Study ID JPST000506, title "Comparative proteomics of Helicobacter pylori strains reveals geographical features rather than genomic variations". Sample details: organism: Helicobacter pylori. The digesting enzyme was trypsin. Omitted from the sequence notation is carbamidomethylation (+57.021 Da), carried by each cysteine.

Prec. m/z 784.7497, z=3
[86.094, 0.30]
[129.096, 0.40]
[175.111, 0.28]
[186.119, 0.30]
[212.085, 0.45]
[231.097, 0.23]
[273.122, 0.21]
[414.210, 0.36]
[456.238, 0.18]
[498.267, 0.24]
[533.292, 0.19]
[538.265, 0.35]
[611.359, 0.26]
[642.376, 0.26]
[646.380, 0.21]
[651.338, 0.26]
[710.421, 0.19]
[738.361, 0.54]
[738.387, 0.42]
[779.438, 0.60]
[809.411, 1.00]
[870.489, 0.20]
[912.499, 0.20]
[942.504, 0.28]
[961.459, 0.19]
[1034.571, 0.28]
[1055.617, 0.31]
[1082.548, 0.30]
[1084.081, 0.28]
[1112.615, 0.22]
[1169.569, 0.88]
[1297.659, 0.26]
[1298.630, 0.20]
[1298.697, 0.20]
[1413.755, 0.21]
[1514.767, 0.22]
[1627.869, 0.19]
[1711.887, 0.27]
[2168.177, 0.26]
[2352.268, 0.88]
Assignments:
538.265: y4
651.338: y5
738.387: y6
809.411: y7
1082.548: y9
1169.569: y10
1297.659: y11
1084.081: y18++
642.376: b6
779.438: b7
942.504: b8
273.122: y2-NH3
231.097: int TE
86.094: imm L/I
What it could be:
1. GKTELIHYIKSCLASLFTDR: 0.99
Modifications: only the fixed ones
Theoretical neutral mass: 2351.2308 Da
Intensity explained: 43%
Bond coverage: 11 of 19
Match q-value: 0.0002